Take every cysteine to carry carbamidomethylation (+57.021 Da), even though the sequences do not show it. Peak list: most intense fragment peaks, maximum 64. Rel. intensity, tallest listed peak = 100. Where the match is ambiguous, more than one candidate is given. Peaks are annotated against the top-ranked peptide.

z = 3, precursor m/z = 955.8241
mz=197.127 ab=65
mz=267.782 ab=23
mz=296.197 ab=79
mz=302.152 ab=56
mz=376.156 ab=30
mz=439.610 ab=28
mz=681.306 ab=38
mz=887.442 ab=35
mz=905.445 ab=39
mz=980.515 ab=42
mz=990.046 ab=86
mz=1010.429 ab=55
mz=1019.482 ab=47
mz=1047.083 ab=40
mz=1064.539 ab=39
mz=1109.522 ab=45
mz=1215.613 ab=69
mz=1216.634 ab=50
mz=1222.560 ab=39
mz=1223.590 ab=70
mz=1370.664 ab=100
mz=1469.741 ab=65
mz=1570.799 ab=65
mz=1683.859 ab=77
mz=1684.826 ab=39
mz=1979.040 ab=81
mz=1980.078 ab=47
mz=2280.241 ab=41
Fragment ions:
* 1370.664 = y11
* 990.046 = y17 2+
* 1979.040 = y17
* 296.197 = int PVV
* 1683.859 = y14
* 1223.590 = y10
* 1469.741 = y12
* 1570.799 = y13
* 197.127 = int PV
* 302.152 = int GMI
* 980.515 = y8
* 887.442 = b9
ID: TANDAGMIIPVVITVFQDHSFTFITK
Confidence: probable
Modified residues: none
Chemical formula: C132H205N31O38S
Mass error: -9.7 ppm
From protein: Large ribosomal subunit protein uL11 (rplK, E6MHT1)
Protein positions: 46-71
Neutral mass: 2864.450 Da

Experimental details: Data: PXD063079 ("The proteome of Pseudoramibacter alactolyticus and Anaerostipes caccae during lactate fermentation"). The study's record names Anaerostipes caccae and Pseudoramibacter alactolyticus. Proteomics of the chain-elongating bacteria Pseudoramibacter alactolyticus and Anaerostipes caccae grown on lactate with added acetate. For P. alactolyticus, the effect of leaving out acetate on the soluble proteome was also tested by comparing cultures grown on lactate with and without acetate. Experimental condition: material: cells; time: mid-exponential phase. Proteolysis: trypsin. The spectra come from Q Exactive, and fragmentation was by HCD.